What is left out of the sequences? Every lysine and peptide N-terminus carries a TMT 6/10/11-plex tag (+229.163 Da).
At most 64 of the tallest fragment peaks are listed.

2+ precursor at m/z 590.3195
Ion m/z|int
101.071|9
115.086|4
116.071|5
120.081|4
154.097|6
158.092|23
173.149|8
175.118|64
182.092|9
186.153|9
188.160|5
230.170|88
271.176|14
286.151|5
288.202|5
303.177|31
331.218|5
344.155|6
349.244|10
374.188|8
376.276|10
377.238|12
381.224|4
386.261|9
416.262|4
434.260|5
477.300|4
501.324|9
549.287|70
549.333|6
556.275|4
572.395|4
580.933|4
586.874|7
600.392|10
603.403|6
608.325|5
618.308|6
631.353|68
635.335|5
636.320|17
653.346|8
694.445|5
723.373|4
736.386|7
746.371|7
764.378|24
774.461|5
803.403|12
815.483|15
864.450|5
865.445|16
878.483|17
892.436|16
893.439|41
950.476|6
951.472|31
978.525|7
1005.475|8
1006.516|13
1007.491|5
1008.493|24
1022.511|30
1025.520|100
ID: FGDSQQLR (very high, 99%)
Mods: only the fixed ones
Chemical formula: C48[13C]4H83N14[15N]O16
Bonds covered: 7 of 7
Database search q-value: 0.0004
Observed mass: 1178.624 Da
Order taken from the database: none
Ion assignments:
m/z 230.170: whole tag
m/z 549.287: b3
m/z 631.353: y5
m/z 175.118: y1
m/z 764.378: b5
m/z 158.092: y1-NH3
m/z 636.320: b4
m/z 892.436: b6
m/z 271.176: y2-NH3
m/z 803.403: y7
m/z 377.238: b1
m/z 349.244: a1
m/z 101.071: imm. Q
m/z 736.386: a5
m/z 618.308: b4-H2O
m/z 344.155: int SQQ
m/z 434.260: b2
m/z 288.202: y2
m/z 608.325: a4
m/z 120.081: imm. F
m/z 416.262: y3

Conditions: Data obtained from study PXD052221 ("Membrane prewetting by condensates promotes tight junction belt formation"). Species sampled: Canis lupus familiaris. Conditions of this sample: strain: MDCK-II. Proteins were subjected to digestion with trypsin. The spectra were recorded on Orbitrap Fusion Lumos.